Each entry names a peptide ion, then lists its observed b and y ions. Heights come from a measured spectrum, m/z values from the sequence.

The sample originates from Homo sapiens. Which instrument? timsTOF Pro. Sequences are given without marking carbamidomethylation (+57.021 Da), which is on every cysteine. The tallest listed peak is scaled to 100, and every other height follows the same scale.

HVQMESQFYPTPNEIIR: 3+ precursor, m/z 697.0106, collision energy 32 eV
313.142|53(b5²⁺) 365.193|67(b3) 371.216|49(y6²⁺) 470.267|77(y8²⁺)
494.221|41(b8²⁺) 496.234|31(b4) 530.330|51(y4) 551.798|100(y9²⁺)
625.276|42(b5) 644.373|35(y5) 712.308|42(b6) 741.425|35(y6)
840.367|52(b7) 842.473|71(y7) 939.526|89(y8) 987.435|86(b8)
1102.589|56(y9) 1150.499|23(b9) 1348.599|19(b11)

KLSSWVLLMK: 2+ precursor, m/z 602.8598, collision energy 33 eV
278.153|30(y2) 329.218|9(b3) 391.237|60(y3) 504.321|15(y4)
602.330|41(b5) 603.390|34(y5) 701.398|19(b6) 789.469|33(y6)
814.482|46(b7) 876.501|25(y7) 927.566|43(b8) 963.533|100(y8)
1058.607|39(b9) 1076.617|49(y9)

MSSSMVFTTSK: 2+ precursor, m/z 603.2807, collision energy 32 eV
219.080|26(b2) 234.145|19(y2) 306.112|11(b3) 335.193|52(y3)
393.144|61(b4) 436.240|63(y4) 524.184|23(b5) 583.309|64(y5)
682.377|58(y6) 813.417|39(y7) 900.450|19(y8) 987.482|44(y9)
1074.514|100(y10)

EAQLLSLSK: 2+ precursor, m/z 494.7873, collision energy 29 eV
329.146|100(b3) 347.229|59(y3) 434.261|87(y4) 547.345|69(y5)
660.429|56(y6) 788.488|51(y7) 859.525|13(y8)

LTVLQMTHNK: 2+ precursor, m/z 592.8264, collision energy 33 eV
398.215|30(y3) 499.262|42(y4) 555.350|95(b5) 630.303|36(y5)
758.361|72(y6) 871.445|50(y7) 970.514|53(y8) 1071.562|100(y9)

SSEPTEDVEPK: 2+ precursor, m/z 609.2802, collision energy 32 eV
244.166|50(y2) 304.114|54(b3) 373.208|35(y3) 472.277|50(y4)
587.304|58(y5) 716.346|49(y6) 817.394|37(y7) 914.447|100(y8)
1043.489|18(y9)